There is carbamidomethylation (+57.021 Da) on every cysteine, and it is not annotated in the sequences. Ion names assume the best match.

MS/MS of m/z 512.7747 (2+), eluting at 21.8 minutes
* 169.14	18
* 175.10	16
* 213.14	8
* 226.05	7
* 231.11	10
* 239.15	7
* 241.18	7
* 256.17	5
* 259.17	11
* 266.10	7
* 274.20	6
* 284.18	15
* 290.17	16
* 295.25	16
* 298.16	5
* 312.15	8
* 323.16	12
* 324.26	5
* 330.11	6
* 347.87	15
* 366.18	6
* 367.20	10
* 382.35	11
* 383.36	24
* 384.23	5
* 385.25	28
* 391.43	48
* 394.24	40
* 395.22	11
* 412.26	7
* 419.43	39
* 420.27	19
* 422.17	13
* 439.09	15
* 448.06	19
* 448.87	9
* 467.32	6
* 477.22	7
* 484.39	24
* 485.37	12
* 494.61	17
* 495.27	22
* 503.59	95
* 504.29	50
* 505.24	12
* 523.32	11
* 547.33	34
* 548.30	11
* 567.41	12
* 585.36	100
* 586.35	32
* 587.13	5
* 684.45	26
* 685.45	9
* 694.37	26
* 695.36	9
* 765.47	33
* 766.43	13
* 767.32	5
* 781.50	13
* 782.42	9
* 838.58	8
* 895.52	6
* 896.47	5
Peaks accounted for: 284.18 is y2 | 385.25 is y3 | 484.39 is y4 | 585.36 is y5 | 684.45 is y6 | 781.50 is y7 | 391.43 is y7^2+ | 838.58 is y8 | 895.52 is y9 | 266.10 is y2-18 | 367.20 is y3-18 | 467.32 is y4-17 | 169.14 is b2-18 | 226.05 is b3-18 | 323.16 is b4-18 | 422.17 is b5-18 | 523.32 is b6-18 | 412.26 is a5 | 503.59 is p-18^2+ | 586.35 is y5 iso1 | 685.45 is y6 iso1
Plausible peptides:
- EGGPVTVTHK: 99%
PTMs: none | Molecular formula: C44H73N13O15 | Calculated mass: 1023.5349 Da | Error: -0.1 ppm | Share of listed intensity explained: 44% | Backbone bonds with an ion: 8 of 9 | Order not shown by the fragments: H9-K10

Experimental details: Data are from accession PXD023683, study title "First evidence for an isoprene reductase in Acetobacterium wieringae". Sample conditions: organism: enrichment culture (Acetobacterium wieringae and Comamonas sp.); material: cells; medium: H2/bicarbonate minimal medium; treatment: isoprene; time: 10 days. The digestion used trypsin. The instrument in this experiment was Orbitrap Fusion Lumos; ions were fragmented by HCD. Expect fragment mass errors of up to 0.5 m/z.